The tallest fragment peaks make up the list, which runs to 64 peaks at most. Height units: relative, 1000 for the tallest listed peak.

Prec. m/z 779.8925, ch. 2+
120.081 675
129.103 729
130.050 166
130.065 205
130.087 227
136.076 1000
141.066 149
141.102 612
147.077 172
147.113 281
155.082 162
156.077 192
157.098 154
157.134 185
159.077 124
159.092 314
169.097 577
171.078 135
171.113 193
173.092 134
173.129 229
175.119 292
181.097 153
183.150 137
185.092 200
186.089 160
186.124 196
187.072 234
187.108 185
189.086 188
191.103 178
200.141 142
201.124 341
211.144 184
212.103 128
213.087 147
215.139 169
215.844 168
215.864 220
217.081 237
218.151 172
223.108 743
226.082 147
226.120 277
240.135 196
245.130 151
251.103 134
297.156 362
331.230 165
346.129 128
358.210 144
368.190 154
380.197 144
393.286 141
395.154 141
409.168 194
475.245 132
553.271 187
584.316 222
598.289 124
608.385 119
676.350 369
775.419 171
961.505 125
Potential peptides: {"APAQTEWVSEELAK": "very high, 99%"}
Modifications: none; Molecular formula: C69H107N17O24; Theoretical neutral mass: 1557.7675 Da; Precursor mass error: +1.9 ppm; Explained intensity: 33%; Bond coverage: 9 of 13; Observed mass: 1557.770 Da
Annotated peaks:
120.081 675 = unknown
129.103 729 = y1-H2O+
130.050 166 = unknown
130.065 205 = unknown
130.087 227 = y1-NH3+
136.076 1000 = unknown
141.066 149 = unknown
141.102 612 = a2+
147.077 172 = unknown
147.113 281 = y1+
155.082 162 = unknown
156.077 192 = unknown
157.098 154 = unknown
157.134 185 = unknown
159.077 124 = unknown
159.092 314 = imm W
169.097 577 = b2+
171.078 135 = unknown
171.113 193 = unknown
173.092 134 = unknown
173.129 229 = unknown
175.119 292 = unknown
181.097 153 = unknown
183.150 137 = unknown
185.092 200 = unknown
186.089 160 = unknown
186.124 196 = unknown
187.072 234 = unknown
187.108 185 = unknown
189.086 188 = unknown
191.103 178 = unknown
200.141 142 = y2-H2O+
201.124 341 = y2-NH3+
211.144 184 = unknown
212.103 128 = unknown
213.087 147 = unknown
215.139 169 = unknown
215.844 168 = unknown
215.864 220 = unknown
217.081 237 = unknown
218.151 172 = y2+
223.108 743 = unknown
226.082 147 = unknown
226.120 277 = unknown
240.135 196 = b3+
245.130 151 = unknown
251.103 134 = unknown
297.156 362 = int(PAQ)
331.230 165 = y3+
346.129 128 = unknown
358.210 144 = unknown
368.190 154 = b4+
380.197 144 = unknown
393.286 141 = unknown
395.154 141 = unknown
409.168 194 = unknown
475.245 132 = unknown
553.271 187 = unknown
584.316 222 = unknown
598.289 124 = b6+
608.385 119 = unknown
676.350 369 = y6+
775.419 171 = y7+
961.505 125 = y8+

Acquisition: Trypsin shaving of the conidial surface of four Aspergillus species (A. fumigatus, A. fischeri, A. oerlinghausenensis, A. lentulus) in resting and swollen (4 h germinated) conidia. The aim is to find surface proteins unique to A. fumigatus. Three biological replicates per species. Conditions of this sample: material: conidial surface peptides (trypsin shaving); medium: potato dextrose agar. Digestion was done with trypsin. What were the spectra measured on? Q Exactive HF.